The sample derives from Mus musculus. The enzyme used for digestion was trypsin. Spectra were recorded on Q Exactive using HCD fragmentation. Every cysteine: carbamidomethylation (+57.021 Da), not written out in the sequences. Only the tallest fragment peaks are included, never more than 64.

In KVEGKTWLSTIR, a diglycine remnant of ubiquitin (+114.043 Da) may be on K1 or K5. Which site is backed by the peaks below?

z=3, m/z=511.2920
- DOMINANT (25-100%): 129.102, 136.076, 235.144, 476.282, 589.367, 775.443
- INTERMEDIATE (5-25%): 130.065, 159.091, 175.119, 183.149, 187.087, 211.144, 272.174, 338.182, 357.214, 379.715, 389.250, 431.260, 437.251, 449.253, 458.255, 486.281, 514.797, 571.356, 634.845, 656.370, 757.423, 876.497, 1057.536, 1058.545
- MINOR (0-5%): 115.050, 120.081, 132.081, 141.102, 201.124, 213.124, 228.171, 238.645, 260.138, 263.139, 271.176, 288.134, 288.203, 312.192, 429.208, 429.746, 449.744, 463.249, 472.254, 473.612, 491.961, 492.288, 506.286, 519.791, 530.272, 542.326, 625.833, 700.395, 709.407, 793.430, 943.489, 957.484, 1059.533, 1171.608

It sits on K5: KVEGK[GG]TWLSTIR. The ions b2 at 228.171 and b3 at 357.214 fit K5 and not K1.

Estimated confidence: firm
Ions assigned:
175.119 → y1
288.203 → y2
389.250 → y3
476.282 → y4
238.645 → y4^2
589.367 → y5
775.443 → y6
876.497 → y7
228.171 → b2
357.214 → b3
656.370 → b5
757.423 → b6
472.254 → b7^2
271.176 → y2-NH3
571.356 → y5-H2O
379.715 → y6-NH3^2
429.746 → y7-H2O^2
211.144 → b2-NH3
463.249 → b7-H2O^2
519.791 → b8-H2O^2
201.124 → int(LS)
260.138 → int(TW-CO)
288.134 → int(TW)
429.208 → int(EGK[GG])
530.272 → int(K[GG]TW)
159.091 → imm. W